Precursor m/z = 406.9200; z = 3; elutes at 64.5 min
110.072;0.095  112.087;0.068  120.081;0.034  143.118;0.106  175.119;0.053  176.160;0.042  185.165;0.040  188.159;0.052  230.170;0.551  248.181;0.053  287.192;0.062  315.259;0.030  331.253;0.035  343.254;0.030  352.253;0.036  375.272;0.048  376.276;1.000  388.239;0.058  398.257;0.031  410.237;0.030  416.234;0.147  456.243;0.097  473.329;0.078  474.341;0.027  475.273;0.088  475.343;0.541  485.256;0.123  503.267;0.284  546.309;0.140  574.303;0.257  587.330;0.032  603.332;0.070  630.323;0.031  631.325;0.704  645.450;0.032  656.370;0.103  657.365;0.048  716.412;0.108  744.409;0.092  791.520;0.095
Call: (tmt)-GESAGLVK(tmt)
Confidence: very strong, 99%
Alternative assignments: none
Molecular formula: C48[13C]8H97N11[15N]2O16 | Mass error: -0.3 ppm | Protein match: Inter-alpha-trypsin inhibitor heavy chain 4 (ITIH4, A0A8C0M760) | Taxon: Canis lupus | Observed mass: 1217.738 Da | Order taken from the database: none
What each peak is:
230.170 → whole tag
287.192 → b_1
376.276 → y_1
388.239 → a_2
416.234 → b_2
475.273 → a_3
475.343 → y_2
485.256 → b_3-H2O
503.267 → b_3
546.309 → a_4
574.303 → b_4
603.332 → a_5
631.325 → b_5
645.450 → y_4
716.412 → a_6
744.409 → b_6

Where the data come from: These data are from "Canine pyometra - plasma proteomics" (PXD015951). The sample originates from Canis lupus familiaris. Experimental condition: material: blood plasma. Digestion protease: trypsin. The mass spectrometer was Q Exactive Plus.